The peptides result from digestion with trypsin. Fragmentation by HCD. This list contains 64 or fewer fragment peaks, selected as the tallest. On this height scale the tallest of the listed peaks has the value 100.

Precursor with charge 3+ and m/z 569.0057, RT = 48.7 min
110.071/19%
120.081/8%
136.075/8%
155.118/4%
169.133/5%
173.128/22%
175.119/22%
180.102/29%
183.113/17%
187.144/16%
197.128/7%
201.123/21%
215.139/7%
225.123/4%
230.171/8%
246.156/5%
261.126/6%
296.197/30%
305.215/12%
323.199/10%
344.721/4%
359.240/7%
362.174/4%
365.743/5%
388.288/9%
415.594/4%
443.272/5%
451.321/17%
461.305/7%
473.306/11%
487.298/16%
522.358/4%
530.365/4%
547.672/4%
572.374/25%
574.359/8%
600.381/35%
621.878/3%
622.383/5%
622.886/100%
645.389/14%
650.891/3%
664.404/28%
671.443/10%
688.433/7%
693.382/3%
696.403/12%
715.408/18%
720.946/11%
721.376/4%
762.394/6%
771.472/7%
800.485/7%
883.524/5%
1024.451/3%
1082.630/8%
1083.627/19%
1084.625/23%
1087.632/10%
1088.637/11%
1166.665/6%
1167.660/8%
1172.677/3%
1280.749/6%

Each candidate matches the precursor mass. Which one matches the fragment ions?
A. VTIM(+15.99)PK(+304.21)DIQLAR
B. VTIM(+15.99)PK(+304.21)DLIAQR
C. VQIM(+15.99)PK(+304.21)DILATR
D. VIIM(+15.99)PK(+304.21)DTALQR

A. Per candidate, the matched b and y ions number 10 for A, 8 for B, 1 for C and 3 for D.

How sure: very high, 99%
Matched peaks:
  622.886 y8(2+)
  600.381 y5
  296.197 b3-18
  664.404 y9-64(2+)
  173.128 a2
  175.119 y1
  201.123 b2
  715.408 y6
  183.113 b2-18
  487.298 y4
  187.144 internal TI-28
  645.389 internal PK(+304.21)D
  305.215 intact tag
  696.403 y9(2+)
  574.359 y7(2+)
  215.139 internal TI
  359.240 y3
  197.128 internal TI-18
  261.126 internal IM(+15.99)
  246.156 y2
  547.672 parent-64(3+)
  362.174 internal TIM(+15.99)
  530.365 internal PK(+304.21)